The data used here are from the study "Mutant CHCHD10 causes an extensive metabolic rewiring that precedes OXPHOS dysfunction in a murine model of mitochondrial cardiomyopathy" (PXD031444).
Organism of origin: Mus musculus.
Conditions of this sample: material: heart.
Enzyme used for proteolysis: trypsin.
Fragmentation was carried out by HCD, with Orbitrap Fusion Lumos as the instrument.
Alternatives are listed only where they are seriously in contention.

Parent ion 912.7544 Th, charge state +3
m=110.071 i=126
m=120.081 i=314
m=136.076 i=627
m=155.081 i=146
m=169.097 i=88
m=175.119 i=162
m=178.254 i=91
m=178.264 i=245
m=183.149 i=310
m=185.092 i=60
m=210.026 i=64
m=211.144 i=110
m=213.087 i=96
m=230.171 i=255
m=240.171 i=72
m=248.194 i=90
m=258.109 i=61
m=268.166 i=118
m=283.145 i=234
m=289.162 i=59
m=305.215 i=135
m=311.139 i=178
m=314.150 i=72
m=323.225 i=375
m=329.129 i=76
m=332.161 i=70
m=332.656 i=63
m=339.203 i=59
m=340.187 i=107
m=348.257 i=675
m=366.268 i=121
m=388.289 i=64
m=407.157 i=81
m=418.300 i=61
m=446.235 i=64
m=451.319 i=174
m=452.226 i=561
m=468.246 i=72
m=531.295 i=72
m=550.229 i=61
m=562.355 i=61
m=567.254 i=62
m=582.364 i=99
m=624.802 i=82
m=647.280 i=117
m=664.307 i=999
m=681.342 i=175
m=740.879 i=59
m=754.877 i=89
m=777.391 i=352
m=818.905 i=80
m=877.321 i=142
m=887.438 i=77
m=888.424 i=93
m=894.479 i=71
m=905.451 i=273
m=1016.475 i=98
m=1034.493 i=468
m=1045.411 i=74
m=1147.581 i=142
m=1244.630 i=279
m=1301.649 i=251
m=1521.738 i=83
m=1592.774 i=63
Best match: YFYDQC[+57.0215]PAVAGYGPIEQLPDYNR 99%
Mods: carbamidomethylation on C6
Molecular formula: C125H174N30O38S
Share of listed intensity explained: 67%
Protein: Cytochrome b-c1 complex subunit 1, mitochondrial (Uqcrc1, Q9CZ13)
Residues: 448-470
Organism: Mus musculus
Precursor neutral mass: 2735.241 Da
Residues the ladder does not order: Y1-F2, Y3-C6, P7-A8, G11-Y12
Explained peaks: y_5 664.307 | immonium Y 136.076 | y_3 452.226 | y_8 1034.493 | y_6 777.391 | immonium F 120.081 | int. PI-CO 183.149 | y_10 1244.630 | y_7 905.451 | y_11 1301.649 | a_2 283.145 | b_2 311.139 | y_1 175.119 | int. GP 155.081 | b_6 877.321 | y_9 1147.581 | int. PAV 268.166 | y_5-NH3 647.280 | int. PI 211.144 | int. PIE 340.187 | y_8-H2O 1016.475 | int. PD 213.087 | y_7-NH3 888.424 | int. PA 169.097 | y_13 1521.738 | int. YDQ 407.157 | y_7-H2O 887.438 | int. C[+57.0215]PA 329.129 | b_8 1045.411 | int. PIEQ 468.246 | y_5(2+) 332.656 | y_14 1592.774 | y_4 567.254 | int. EQ 258.109 | y_4-NH3 550.229 | int. PD-CO 185.092 | y_2 289.162 | int. QLP 339.203